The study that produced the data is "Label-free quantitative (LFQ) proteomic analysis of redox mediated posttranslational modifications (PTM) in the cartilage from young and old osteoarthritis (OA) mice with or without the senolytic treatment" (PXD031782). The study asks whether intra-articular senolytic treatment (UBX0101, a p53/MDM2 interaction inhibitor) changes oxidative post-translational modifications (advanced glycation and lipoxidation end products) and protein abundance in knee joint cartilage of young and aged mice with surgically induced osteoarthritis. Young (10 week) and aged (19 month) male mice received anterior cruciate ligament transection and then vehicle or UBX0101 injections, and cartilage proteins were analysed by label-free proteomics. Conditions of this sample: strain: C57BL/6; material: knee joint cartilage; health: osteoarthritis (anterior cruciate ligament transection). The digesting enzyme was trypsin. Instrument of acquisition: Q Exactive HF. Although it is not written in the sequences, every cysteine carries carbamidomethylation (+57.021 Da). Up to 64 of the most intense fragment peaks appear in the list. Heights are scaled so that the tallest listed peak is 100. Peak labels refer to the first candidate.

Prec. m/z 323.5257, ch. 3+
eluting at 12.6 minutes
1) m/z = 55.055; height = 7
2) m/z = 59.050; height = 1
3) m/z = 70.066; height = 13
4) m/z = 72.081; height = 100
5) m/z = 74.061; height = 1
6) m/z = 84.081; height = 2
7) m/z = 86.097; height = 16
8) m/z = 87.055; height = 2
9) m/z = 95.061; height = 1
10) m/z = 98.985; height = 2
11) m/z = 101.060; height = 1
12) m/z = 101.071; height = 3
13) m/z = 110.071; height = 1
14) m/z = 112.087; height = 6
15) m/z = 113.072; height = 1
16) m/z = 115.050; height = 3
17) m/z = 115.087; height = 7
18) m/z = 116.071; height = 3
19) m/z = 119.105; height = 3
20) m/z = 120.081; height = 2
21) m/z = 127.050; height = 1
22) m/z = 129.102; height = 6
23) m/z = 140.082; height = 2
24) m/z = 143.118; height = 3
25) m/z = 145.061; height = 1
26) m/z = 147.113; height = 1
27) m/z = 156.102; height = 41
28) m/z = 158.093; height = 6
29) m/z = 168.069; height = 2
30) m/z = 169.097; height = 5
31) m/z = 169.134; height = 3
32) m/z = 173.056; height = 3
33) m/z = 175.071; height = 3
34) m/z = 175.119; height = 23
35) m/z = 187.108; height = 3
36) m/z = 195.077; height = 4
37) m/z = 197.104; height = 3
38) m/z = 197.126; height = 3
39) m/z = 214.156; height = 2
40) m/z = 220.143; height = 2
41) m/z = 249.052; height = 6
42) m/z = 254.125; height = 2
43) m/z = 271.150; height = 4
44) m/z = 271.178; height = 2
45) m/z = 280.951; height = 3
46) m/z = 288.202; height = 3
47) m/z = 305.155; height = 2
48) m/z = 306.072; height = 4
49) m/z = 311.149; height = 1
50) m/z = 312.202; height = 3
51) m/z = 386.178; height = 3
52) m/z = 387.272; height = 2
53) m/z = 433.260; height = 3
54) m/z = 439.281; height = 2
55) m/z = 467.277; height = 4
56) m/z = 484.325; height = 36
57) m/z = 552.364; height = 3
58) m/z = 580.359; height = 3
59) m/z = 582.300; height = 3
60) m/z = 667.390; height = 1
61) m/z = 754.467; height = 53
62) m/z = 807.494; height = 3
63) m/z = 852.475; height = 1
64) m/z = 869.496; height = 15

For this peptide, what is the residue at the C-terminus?
Arginine (R).

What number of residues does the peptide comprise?
It contains 9 residues.

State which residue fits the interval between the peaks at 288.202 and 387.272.
Observed 99.070, residue mass 99.068, matched to valine (V).

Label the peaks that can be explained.
175.119 y1; 288.202 y2; 387.272 y3; 484.325 y4; 754.467 y7; 869.496 y8; 582.300 b6; 158.093 y1-NH3; 271.178 y2-NH3; 312.202 y5-NH3^2; 852.475 y8-NH3; 187.108 a2; 87.055 int. GG-CO; 115.050 int. GG; 145.061 int. DG-CO; 173.056 int. DG; 271.150 int. GGR; 386.178 int. DGGR; 70.066 P immonium; 72.081 V immonium; 86.097 L/I immonium; 112.087 R-NH3 immonium

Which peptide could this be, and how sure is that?
VDGGRPVLR [99%]

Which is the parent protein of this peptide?
Basement membrane-specific heparan sulfate proteoglycan core protein (Hspg2, Q05793), residues 3346 to 3354.

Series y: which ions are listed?
y1, y2, y3, y4, y7 and y8.

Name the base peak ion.
m/z 72.081, ion V immonium, the immonium ion of valine.